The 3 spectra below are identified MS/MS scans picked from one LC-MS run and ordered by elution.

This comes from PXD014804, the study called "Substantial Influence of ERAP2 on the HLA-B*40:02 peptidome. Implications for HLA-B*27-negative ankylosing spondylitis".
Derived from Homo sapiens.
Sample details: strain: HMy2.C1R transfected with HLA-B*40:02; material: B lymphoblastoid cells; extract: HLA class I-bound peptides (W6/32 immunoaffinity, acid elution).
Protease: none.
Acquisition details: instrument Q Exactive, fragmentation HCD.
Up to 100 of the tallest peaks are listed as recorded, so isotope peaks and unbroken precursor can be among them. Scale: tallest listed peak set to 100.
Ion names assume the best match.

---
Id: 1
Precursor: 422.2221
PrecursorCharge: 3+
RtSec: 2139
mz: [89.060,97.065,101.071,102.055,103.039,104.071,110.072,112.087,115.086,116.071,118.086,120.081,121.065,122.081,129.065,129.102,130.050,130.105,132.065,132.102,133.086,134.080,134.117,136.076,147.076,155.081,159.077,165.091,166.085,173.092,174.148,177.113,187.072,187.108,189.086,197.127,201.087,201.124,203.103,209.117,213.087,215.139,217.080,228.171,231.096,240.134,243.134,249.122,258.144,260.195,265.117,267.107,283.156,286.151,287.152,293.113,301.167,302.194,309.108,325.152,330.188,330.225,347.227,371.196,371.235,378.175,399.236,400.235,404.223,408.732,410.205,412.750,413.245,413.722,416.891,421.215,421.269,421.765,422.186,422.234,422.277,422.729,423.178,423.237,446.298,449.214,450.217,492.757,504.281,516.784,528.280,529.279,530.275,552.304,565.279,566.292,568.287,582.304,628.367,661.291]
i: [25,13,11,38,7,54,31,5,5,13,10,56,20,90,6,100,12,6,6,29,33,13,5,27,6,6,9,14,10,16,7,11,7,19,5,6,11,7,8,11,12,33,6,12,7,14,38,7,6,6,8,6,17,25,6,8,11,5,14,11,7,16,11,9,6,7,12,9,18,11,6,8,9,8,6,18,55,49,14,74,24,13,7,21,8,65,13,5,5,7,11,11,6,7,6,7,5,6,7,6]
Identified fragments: 102.055: imm E, 112.087: imm R-NH3, 118.086: y1, 136.076: imm Y, 201.124: y2-H2O, 215.139: y4-NH3++, 286.151: b2, 287.152: b2 13C, 347.227: y3, 408.732: y8++, 446.298: y4, 449.214: b3, 450.217: b3 13C, 565.279: b10-H2O++, 661.291: b5
Match: REYPDGTVKTV
Certainty: 0.99

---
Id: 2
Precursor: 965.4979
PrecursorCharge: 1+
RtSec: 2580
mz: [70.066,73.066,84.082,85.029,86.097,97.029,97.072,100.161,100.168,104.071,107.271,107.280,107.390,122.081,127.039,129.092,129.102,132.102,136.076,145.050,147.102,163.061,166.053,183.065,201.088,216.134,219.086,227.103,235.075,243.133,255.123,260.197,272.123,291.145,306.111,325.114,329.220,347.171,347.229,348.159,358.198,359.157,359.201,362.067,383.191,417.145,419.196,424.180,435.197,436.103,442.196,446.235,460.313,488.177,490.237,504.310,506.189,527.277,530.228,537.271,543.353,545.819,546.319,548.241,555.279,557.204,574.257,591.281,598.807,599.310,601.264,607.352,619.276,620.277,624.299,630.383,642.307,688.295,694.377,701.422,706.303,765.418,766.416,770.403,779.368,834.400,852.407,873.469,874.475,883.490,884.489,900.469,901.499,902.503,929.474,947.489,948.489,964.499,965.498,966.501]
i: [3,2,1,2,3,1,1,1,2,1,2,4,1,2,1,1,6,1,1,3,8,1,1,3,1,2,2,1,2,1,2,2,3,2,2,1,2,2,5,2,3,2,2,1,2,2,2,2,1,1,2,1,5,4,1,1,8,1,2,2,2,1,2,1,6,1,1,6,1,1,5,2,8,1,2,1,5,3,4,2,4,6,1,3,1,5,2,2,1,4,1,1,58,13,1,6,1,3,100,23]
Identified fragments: 84.082: imm K-NH3, 86.097: imm L/I, 132.102: y1, 201.088: b2, 260.197: y2, 272.123: b3, 306.111: internal ASM[Oxidation], 329.220: y3-H2O, 347.229: y3, 348.159: internal SM[Oxidation]I, 359.157: b4, 419.196: internal ASM[Oxidation]I, 442.196: b5-CH4SO, 460.313: y4, 488.177: b5-H2O, 506.189: b5, 543.353: y5-CH4SO, 555.279: b6-CH4SO, 591.281: a6, 601.264: b6-H2O, 607.352: y5, 619.276: b6, 620.277: b6 13C, 630.383: y6-CH4SO, 642.307: b7-CH4SO, 688.295: b7-H2O, 694.377: y6, 701.422: y7-CH4SO, 706.303: b7, 765.418: y7, 766.416: y7 13C, 770.403: b8-CH4SO, 834.400: b8, 901.499: prec-CH4SO, 902.503: prec-CH4SO 13C, 947.489: prec-H2O, 948.489: prec-H2O 13C, 965.498: prec, 966.501: prec 13C
Match: AEASM[Oxidation]ISKL
Certainty: 0.99

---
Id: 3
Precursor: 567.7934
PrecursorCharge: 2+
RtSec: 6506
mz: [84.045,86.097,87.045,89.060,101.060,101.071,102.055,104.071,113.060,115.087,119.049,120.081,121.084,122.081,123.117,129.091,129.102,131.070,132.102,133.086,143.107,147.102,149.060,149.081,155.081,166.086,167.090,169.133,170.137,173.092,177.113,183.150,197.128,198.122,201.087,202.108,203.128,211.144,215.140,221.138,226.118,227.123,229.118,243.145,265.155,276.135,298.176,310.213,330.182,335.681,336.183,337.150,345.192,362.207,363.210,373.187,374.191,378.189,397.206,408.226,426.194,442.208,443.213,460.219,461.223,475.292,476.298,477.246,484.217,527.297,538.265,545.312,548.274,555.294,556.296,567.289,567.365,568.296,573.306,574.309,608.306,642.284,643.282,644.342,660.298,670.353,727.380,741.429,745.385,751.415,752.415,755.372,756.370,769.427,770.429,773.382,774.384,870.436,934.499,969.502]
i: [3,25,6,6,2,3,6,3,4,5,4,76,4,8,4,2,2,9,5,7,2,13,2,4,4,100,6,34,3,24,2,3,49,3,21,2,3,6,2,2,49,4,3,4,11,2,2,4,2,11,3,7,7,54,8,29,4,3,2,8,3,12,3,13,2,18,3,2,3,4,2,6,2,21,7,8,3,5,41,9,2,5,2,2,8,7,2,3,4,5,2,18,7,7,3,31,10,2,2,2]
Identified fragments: 84.045: imm E-H2O, 86.097: imm L/I, 101.071: imm Q, 102.055: imm E, 120.081: imm F, 121.084: imm F 13C, 166.086: y1, 167.090: y1 13C, 169.133: internal PV-CO, 170.137: internal PV-CO 13C, 173.092: a2, 183.150: internal LP-CO, 197.128: internal PV, 198.122: internal PQ-CO, 201.087: b2, 211.144: internal LP, 226.118: internal PQ, 227.123: internal PQ 13C, 265.155: y2, 276.135: internal QF, 298.176: internal SLP, 310.213: internal LPV, 362.207: y3, 363.210: y3 13C, 373.187: internal PQF, 374.191: internal PQF 13C, 426.194: b4, 460.219: internal PQFS, 461.223: internal PQFS 13C, 475.292: y4, 476.298: y4 13C, 573.306: internal PQFSL, 574.309: internal PQFSL 13C, 642.284: b6-H2O, 643.282: b6-H2O 13C, 660.298: b6, 670.353: internal PQFSLP, 745.385: a7, 755.372: b7-H2O, 756.370: b7-H2O 13C, 773.382: b7, 774.384: b7 13C, 870.436: b8, 934.499: y8, 969.502: b9
Match: AEPQFSLPVF
Certainty: 0.99